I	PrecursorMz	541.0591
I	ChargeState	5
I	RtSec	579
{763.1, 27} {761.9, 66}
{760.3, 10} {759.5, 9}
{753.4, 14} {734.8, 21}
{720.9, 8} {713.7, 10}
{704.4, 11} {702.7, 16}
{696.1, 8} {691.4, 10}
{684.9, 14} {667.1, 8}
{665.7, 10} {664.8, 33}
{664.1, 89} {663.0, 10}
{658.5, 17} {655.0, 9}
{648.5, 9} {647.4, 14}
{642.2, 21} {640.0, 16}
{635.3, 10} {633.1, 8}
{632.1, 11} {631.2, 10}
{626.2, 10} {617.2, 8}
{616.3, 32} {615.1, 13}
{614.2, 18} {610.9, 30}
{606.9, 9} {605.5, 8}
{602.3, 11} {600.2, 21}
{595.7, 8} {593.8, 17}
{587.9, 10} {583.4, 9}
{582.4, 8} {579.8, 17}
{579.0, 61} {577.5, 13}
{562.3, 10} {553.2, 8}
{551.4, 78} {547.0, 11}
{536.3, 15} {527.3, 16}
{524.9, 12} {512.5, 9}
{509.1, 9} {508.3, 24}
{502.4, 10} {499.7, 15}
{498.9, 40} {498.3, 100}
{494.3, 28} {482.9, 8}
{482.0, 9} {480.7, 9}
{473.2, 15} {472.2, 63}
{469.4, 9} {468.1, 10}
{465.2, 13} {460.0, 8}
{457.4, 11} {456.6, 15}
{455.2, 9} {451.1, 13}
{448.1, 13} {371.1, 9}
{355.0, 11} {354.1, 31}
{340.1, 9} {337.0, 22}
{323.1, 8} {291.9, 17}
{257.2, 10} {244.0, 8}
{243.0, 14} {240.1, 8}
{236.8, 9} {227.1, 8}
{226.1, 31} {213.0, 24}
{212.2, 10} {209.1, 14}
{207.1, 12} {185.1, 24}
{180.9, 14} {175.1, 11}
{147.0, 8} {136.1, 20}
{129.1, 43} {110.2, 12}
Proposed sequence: ENQQPDPNKKPGHGGC(+57.02)GHYQPSIR, probability 0.99
Mods: carbamidomethylation on C16 | Monoisotopic mass: 2700.2575 Da | Measured neutral mass: 2700.259 Da
Fragment annotation:
* 175.1 = y1
* 472.2 = y4
* 600.2 = y5
* 616.3 = y11++
* 684.9 = y12++
* 761.9 = y14++
* 664.1 = y18+++
* 667.1 = b12++
* 354.1 = b3-H2O
* 136.1 = immonium Y
* 473.2 = y4 13C

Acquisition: Species listed for the study: Drosophila melanogaster and Homo sapiens. The protease here was trypsin. Spectra were acquired on Orbitrap Fusion. Fragment tolerance: 0.5 m/z.